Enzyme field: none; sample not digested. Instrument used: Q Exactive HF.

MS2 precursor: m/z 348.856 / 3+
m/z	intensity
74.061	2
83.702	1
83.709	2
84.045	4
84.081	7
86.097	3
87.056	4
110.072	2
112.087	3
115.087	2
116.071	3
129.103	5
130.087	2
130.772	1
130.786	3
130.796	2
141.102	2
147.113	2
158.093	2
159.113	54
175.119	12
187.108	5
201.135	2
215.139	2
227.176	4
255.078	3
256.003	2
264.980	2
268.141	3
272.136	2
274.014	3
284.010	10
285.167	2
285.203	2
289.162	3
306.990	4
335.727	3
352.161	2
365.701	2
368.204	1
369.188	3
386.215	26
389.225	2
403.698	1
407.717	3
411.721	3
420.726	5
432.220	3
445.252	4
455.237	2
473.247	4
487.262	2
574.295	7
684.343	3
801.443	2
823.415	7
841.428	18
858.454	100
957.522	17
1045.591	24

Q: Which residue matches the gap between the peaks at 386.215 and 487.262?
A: Subtraction gives 101.047, which matches the residue mass of threonine (T) (101.048).

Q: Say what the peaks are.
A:
175.119: y(1)
289.162: y(2)
386.215: y(3)
487.262: y(4)
574.295: y(5)
365.701: y(6)^2
858.454: y(7)
957.522: y(8)
187.108: b(2)
158.093: y(1)-NH3
272.136: y(2)-NH3
368.204: y(3)-H2O
369.188: y(3)-NH3
841.428: y(7)-NH3
420.726: y(7)-H2O^2
159.113: a(2)
285.167: int(QR)
473.247: int(QRST)
74.061: imm T
84.045: imm Q-NH3
87.056: imm N
112.087: imm R-NH3

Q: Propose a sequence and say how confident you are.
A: SVQRSTPNR
Match confidence: 99%

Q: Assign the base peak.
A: Ion: y(7). m/z: 858.454. Corresponds to the last 7 residues (QRSTPNR), charge 1+.

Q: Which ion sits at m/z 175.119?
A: The peak at m/z 175.119 comes from y(1), that is, the last residue (R), charge 1+.